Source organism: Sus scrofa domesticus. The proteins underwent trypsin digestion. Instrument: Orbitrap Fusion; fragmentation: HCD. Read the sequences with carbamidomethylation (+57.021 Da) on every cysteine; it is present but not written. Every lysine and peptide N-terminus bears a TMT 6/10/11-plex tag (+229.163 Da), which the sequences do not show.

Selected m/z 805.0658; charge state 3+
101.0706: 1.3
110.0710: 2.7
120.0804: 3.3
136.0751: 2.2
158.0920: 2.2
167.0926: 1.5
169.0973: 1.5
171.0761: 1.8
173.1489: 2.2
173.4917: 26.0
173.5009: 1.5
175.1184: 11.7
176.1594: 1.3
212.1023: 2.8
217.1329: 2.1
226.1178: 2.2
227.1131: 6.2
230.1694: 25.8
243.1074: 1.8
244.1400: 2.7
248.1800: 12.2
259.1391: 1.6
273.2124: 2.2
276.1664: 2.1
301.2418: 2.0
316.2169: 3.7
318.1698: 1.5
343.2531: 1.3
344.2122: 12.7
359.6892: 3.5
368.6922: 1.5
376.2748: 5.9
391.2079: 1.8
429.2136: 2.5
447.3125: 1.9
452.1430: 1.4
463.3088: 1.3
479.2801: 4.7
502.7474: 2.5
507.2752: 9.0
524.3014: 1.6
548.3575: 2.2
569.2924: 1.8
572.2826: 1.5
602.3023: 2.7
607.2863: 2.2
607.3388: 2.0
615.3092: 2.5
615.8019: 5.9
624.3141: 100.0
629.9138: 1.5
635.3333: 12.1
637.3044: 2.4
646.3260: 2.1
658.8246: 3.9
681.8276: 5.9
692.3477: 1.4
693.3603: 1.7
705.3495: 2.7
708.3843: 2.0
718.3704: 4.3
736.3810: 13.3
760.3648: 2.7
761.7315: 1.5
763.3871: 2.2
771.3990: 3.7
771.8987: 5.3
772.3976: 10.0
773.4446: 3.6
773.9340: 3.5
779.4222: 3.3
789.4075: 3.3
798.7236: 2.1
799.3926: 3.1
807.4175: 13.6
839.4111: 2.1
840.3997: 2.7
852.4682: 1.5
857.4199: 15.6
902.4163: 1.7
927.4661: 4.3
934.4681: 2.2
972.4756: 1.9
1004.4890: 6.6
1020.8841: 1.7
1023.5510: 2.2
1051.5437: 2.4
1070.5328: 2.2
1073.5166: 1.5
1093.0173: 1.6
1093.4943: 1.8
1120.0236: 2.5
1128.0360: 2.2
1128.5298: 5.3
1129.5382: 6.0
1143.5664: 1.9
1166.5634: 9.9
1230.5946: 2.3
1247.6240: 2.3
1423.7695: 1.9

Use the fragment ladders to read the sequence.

Precursor m/z = 805.0658, charge = 3+, neutral mass = 2412.176 Da.

y series, C-terminal residue first, counted from water plus a proton (19.018):
y1 175.1184: +156.1006 = R
y2 276.1664: +101.0480 = T
y? 646.3260: +370.1596 = an unread stretch
y? 760.3648: +114.0388 = N
y? 857.4199: +97.0551 = P
y? 1004.4890: +147.0691 = F
y? 1247.6240: +243.1350 = possibly R + S (order not shown)
From the end of the y ladder to the whole peptide (MH+): 1165.56 = an unread stretch

b series, N-terminal residue first, counted from a proton (1.007):
b1 344.2122: +343.2049 = N with the terminal +229.16
b2 507.2752: +163.0630 = Y
b3 635.3333: +128.0581 = Q
b4 736.3810: +101.0477 = T
b5 807.4175: +71.0365 = A
b7 1051.5437: +244.1262 = possibly F + P, or L/I + M (order not shown)
b8 1166.5634: +115.0197 = D

So far the sequence reads NYQTA[gap 244.1262]D[gap 243.1350]FPN[gap 370.1596]TR, with masses in place of the unread parts.

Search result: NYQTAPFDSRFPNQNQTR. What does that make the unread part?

The gap of 244.1262 is PF, calculated 244.121.
The gap of 243.1350 is SR, calculated 243.133.
The gap of 370.1596 is QNQ, calculated 370.160.
Total: 2412.177 Da calculated, 2412.176 Da from the precursor.

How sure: secure
Annotated peaks: 175.1184 [y1], 276.1664 [y2], 646.3260 [y5], 760.3648 [y6], 857.4199 [y7], 429.2136 [y7++], 1004.4890 [y8], 502.7474 [y8++], 1247.6240 [y10], 624.3141 [y10++], 681.8276 [y11++], 839.4111 [y14++], 344.2122 [b1], 507.2752 [b2], 635.3333 [b3], 736.3810 [b4], 807.4175 [b5], 1051.5437 [b7], 1166.5634 [b8], 705.3495 [b10++], 158.0920 [y1-NH3], 259.1391 [y2-NH3], 840.3997 [y7-NH3], 1143.5664 [y9-NH3], 572.2826 [y9-NH3++], 1230.5946 [y10-NH3], 615.3092 [y10-H2O++], 615.8019 [y10-NH3++], 718.3704 [b4-H2O], 789.4075 [b5-H2O], 316.2169 [a1], 479.2801 [a2], 607.3388 [a3], 708.3843 [a4], 779.4222 [a5], 799.3926 [precursor-NH3+++], 169.0973 [AP internal], 212.1023 [PN internal], 243.1074 [NQ internal], 244.1400 [SR internal], 391.2079 [SRF internal], 101.0706 [immonium Q], 120.0804 [immonium F], 136.0751 [immonium Y], 230.1694 [intact tag]